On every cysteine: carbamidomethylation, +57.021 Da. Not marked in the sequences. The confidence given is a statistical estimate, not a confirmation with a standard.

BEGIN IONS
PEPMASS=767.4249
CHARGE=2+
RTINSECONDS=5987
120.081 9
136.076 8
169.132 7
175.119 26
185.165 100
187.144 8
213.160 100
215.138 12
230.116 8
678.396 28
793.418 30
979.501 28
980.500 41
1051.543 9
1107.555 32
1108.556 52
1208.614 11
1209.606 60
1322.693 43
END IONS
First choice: VILTGAWDTAALFR, probability 0.99
Molecular formula: C72H112N18O19; Mass error: +0.1 ppm; Cleavages seen: 7 of 13; Precursor neutral mass: 1532.835 Da; Residues whose order the peaks leave open: V1-I2, G5-A6, T9-F13
Identified fragments:
ion	m/z
y1	175.119
y6	678.396
y7	793.418
y8	979.501
y10	1107.555
y11	1208.614
b2	213.160
a2	185.165
internal LT-CO	187.144
internal LT	215.138
internal TGA	230.116
imm(F)	120.081

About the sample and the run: The origin of the sample is Microbacterium sp. Recorded for this sample: strain: HG3. Cleaved with trypsin. Spectra from Q Exactive HF.